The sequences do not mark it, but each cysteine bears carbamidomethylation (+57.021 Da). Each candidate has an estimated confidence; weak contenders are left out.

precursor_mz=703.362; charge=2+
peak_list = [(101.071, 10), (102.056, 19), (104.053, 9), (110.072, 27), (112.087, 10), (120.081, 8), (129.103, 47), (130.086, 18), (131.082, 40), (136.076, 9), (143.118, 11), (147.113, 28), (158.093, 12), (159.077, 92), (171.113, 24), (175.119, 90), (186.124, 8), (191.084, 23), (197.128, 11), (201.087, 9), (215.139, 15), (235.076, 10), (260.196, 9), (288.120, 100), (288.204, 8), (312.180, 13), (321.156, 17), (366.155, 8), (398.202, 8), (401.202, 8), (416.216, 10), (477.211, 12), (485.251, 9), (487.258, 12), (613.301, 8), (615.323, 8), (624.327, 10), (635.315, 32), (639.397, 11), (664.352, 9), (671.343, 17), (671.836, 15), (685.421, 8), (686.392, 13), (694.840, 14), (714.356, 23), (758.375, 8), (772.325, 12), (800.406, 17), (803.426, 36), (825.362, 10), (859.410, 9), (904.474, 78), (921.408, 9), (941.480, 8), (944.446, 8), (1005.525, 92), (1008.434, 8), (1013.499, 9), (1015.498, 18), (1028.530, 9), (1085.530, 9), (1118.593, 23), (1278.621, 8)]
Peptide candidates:
1. SAELTTGDENKIK	99%
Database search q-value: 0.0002 | Source protein: ATP-dependent zinc metalloprotease FtsH (ftsH1, A0ABY3Z1S7) | Location: 53-65 | Organism: Streptomyces rimosus | Stretches of unproven order: S1-A2, G7-K11
Ions assigned: y1 = 147.113; y2 = 260.196; y7 = 803.426; y8 = 904.474; y9 = 1005.525; y10 = 1118.593; y11++ = 624.327; b2 = 159.077; b3 = 288.120; b4 = 401.202; y1-H2O = 129.103; y1-NH3 = 130.086; y11-H2O++ = 615.323; a2 = 131.082; precursor-NH3++ = 694.840; internal LT-H2O = 197.128; internal AE = 201.087; internal LT = 215.139; imm. E = 102.056

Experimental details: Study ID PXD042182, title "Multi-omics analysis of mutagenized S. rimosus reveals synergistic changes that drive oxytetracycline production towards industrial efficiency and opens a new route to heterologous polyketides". The sample material stems from Streptomyces rimosus subsp. rimosus. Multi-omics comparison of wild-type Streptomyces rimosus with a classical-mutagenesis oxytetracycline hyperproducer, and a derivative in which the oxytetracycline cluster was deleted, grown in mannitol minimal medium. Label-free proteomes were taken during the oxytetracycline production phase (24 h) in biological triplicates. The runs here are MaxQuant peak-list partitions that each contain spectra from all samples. Sample conditions: material: cells. Protease for the digest: trypsin. Data acquired on Q Exactive HF. Note that fragments of known charge are reported as if singly charged.